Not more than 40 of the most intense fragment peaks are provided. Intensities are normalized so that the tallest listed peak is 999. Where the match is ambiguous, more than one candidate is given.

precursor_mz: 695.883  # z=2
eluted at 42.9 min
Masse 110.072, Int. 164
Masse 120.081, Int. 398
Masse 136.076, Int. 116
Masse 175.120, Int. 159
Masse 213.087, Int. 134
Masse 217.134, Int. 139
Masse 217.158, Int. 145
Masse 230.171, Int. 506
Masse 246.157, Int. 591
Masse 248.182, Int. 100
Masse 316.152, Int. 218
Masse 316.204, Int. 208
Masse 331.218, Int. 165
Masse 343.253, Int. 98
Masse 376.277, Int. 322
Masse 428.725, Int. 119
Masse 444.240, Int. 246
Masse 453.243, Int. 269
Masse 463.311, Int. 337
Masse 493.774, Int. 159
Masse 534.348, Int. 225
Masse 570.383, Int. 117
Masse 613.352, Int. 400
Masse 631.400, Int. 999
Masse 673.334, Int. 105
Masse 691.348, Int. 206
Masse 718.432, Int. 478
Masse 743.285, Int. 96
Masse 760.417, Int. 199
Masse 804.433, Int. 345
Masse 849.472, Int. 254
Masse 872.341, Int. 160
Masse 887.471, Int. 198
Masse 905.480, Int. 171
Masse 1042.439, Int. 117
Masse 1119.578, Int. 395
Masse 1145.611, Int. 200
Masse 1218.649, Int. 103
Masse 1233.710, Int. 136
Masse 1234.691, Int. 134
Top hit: [+229.1629]-INLPESFDAR
Confidence: 0.55
Also possible: other (confidence 0.45)
Observed mass: 1389.751 Da
Ions assigned: y1 = 175.120, y2 = 246.157, b1 = 343.253, b3 = 570.383, b8 = 1145.611, imm F = 120.081, whole tag = 230.171

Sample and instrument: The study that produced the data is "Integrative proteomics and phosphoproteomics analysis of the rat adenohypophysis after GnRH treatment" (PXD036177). Taxon: Rattus norvegicus. Sample details: material: adenohypophysis; multiplexed conditions: negative control and GnRH (gonadorelin) treated. The digesting enzyme was trypsin. Mass spectrometer Q Exactive HF, fragmentation HCD.